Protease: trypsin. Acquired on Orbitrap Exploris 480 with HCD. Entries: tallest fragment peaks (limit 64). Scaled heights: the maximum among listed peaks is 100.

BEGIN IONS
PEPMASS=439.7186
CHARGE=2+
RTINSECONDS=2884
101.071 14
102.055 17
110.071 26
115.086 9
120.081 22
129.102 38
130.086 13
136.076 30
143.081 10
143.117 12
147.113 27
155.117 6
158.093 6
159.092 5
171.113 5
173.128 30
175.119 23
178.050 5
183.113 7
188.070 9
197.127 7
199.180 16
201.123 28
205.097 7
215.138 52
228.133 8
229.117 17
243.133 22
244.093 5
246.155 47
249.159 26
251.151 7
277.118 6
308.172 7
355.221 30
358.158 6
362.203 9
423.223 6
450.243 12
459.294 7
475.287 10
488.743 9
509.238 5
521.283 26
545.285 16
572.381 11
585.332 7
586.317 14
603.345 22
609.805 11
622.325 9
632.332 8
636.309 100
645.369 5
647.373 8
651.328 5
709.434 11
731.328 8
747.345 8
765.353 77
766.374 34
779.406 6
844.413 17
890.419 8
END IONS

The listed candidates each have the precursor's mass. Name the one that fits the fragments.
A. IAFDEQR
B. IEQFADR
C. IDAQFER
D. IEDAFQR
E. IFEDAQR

D, i.e. IEDAFQR.

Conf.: high, 90%
Fragment annotation:
101.071	imm. Q
102.055	imm. E
120.081	imm. F
158.093	y1-NH3
175.119	y1
215.138	a2
243.133	b2
358.158	b3
450.243	y3
521.283	y4
636.309	y5
747.345	y6-H2O
765.353	y6